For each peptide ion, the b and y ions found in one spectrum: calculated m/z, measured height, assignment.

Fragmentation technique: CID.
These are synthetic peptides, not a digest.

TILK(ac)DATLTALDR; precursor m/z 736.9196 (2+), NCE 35
215.139   2 "b2"
290.146   8 "y2"
328.223   5 "b3"
403.230   13 "y3"
474.267   26 "y4"
498.329   14 "b4"
573.312   8 "y10^2"
575.315   50 "y5"
613.356   10 "b5"
629.854   100 "y11^2"
684.393   9 "b6"
686.396   2 "y12^2"
688.399   21 "y6"
785.440   7 "b7"
789.446   24 "y7"
860.484   21 "y8"
898.524   14 "b8"
975.511   67 "y9"
999.572   10 "b9"
1070.609   3 "b10"
1145.616   26 "y10"
1183.693   6 "b11"
1258.700   16 "y11"
1298.720   4 "b12"

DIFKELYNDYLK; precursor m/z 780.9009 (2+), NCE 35
260.197   3 "y2"
376.187   4 "b3"
423.260   15 "y3"
538.287   28 "y4"
593.311   13 "y9^2"
633.324   2 "b5"
651.306   2 "b10^2"
666.845   100 "y10^2"
707.848   1 "b11^2"
723.387   32 "y11^2"
746.408   2 "b6"
815.393   6 "y6"
909.472   2 "b7"
1023.515   13 "b8"
1138.542   11 "b9"
1185.615   16 "y9"
1301.605   6 "b10"
1332.683   6 "y10"
1414.689   13 "b11"

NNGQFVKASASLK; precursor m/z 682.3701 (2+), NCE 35
229.093   7 "b2"
260.197   7 "y2"
286.115   7 "b3"
347.229   11 "y3"
414.173   11 "b4"
418.266   11 "y4"
430.225   7 "b8^2"
475.787   7 "y9^2"
505.298   26 "y5"
509.259   4 "b10^2"
539.816   11 "y10^2"
552.775   11 "b11^2"
561.242   33 "b5"
568.327   81 "y11^2"
576.335   70 "y6"
609.317   26 "b12^2"
625.349   48 "y12^2"
660.310   100 "b6"
704.430   48 "y7"
788.405   15 "b7"
803.499   44 "y8"
859.442   15 "b8"
946.474   11 "b9"
950.567   52 "y9"
1017.511   11 "b10"
1078.625   11 "y10"
1104.543   7 "b11"
1135.647   22 "y11"
1217.627   22 "b12"

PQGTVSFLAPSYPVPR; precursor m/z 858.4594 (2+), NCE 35
272.172   2 "y2"
283.140   3 "b3"
384.188   3 "b4"
468.293   10 "y4"
483.256   4 "b5"
570.288   2 "b6"
631.356   3 "y5"
717.357   3 "b7"
718.388   3 "y6"
809.933   1 "y15^2"
815.441   100 "y7"
830.441   9 "b8"
886.478   46 "y8"
901.478   18 "b9"
999.562   26 "y9"
1146.631   14 "y10"
1233.663   31 "y11"
1248.626   4 "b12"
1332.731   8 "y12"
1433.779   2 "y13"
1444.747   4 "b14"
1490.800   12 "y14"

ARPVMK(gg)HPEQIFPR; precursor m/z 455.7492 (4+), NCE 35
175.119   7 "y1"
210.124   6 "y3^2"
212.637   2 "b4^2"
228.146   6 "b2"
266.666   5 "y4^2"
272.172   93 "y2"
278.157   4 "b5^2"
325.198   1 "b3"
330.695   2 "y5^2"
344.524   2 "b8^3"
387.538   13 "b9^3"
395.216   2 "y6^2"
399.226   10 "b6^2"
419.240   100 "y3"
422.563   6 "y9^3"
424.267   58 "b4"
430.224   34 "b10^3"
443.743   34 "y7^2"
466.243   9 "y10^3"
467.756   51 "b7^2"
512.272   11 "y8^2"
516.942   37 "b12^3"
531.617   6 "y12^3"
532.324   43 "y4"
549.293   6 "b13^3"
555.307   8 "b5"
580.803   17 "b9^2"
583.651   6 "y13^3"
633.341   22 "y9^2"
644.833   38 "b10^2"
660.383   6 "y5"
698.861   5 "y10^2"
701.375   33 "b11^2"
774.909   3 "b12^2"

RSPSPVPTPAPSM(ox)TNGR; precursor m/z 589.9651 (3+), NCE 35
244.140   3 "b2"
263.143   2 "b5^2"
297.637   1 "y5^2"
312.677   3 "b6^2"
361.203   5 "b7^2"
389.679   45 "y7^2"
411.727   21 "b8^2"
428.225   4 "b4"
460.253   3 "b9^2"
473.724   75 "y9^2"
495.772   34 "b10^2"
524.248   4 "y10^2"
525.278   2 "b5"
544.298   3 "b11^2"
572.774   72 "y11^2"
624.346   100 "b6"
661.332   2 "b13^2"
670.835   5 "y13^2"
681.298   1 "y6"
711.856   1 "b14^2"
721.399   1 "b7"
762.877   2 "y15^2"
778.351   37 "y7"
797.388   1 "b16^2"
806.393   2 "y16^2"
822.447   29 "b8"
849.388   12 "y8"
946.441   14 "y9"
990.537   6 "b10"
1047.489   2 "y10"
1144.542   2 "y11"

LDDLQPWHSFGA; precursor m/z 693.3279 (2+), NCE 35
229.118   2 "b2"
344.145   12 "b3"
381.177   1 "y4"
401.188   3 "y7^2"
457.229   10 "b4"
518.236   6 "y5"
579.272   3 "y10^2"
585.288   42 "b5"
620.293   17 "b10^2"
636.786   3 "y11^2"
648.804   21 "b11^2"
801.368   100 "y7"
868.420   3 "b7"
929.426   9 "y8"
1005.479   3 "b8"
1042.510   12 "y9"
1092.511   2 "b9"
1157.537   3 "y10"
1239.579   3 "b10"